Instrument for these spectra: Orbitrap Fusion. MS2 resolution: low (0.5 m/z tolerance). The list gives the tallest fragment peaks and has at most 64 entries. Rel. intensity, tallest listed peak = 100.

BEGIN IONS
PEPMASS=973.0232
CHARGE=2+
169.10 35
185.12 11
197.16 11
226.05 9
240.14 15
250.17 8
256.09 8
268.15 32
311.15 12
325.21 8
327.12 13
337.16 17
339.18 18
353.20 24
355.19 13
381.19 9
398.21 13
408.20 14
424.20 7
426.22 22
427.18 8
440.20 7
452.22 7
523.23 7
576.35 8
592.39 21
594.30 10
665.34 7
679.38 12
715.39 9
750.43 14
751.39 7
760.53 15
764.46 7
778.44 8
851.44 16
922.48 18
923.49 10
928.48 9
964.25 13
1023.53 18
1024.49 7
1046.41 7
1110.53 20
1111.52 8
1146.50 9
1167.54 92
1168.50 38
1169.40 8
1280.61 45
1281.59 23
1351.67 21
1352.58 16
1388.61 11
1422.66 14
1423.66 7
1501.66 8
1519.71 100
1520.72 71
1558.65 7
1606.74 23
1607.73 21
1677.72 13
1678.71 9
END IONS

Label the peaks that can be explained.
1519.71 y17, 1167.54 y13, 1520.72 y17 M+1, 1280.61 y14, 1168.50 y13 M+1, 169.10 b2, 268.15 b3, 353.20 y3, 1281.59 y14 M+1, 1606.74 y18, 426.22 b5, 1351.67 y15, 592.39 y6, 1607.73 y18 M+1, 1110.53 y12, 339.18 b4, 1023.53 y11 or b12, 922.48 y10 or b11, 851.44 y9, 1352.58 y15 M+1, 760.53 y17(2+) or b9-18, 240.14 a3, 408.20 b5-18, 750.43 y8, 1422.66 y16, 1677.72 y19, 398.21 a5, 964.25 p-18(2+), 679.38 y7, 311.15 a4, 185.12 y1, 594.30 b7, 1678.71 y19 M+1, 928.48 y21-18(2+), 1111.52 y12 M+1, 778.44 b9, 256.09 y2, 576.35 b7-18, 250.17 b3-18, 427.18 b5 M+1, 1501.66 y17-18, 424.20 y4, 1423.66 y16 M+1, 523.23 b6, 665.34 b8

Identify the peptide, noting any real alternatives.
{"APVASPAALGSTATASPAAPAR(+10.01)": "near certain"}

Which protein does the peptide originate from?
Zinc finger protein 574 (ZNF574, Q6ZN55), residues 713 to 734.

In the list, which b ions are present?
b2, b3, b4, b5, b6, b7, b8 and b9.

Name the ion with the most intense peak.
Peak m/z 1519.71 -> y17: the last 17 residues (PAALGSTATASPAAPAR), charge 1+.

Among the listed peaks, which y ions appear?
y1, y2, y3, y4, y6, y7, y8, y9, y12, y13, y14, y15, y16, y17, y18 and y19.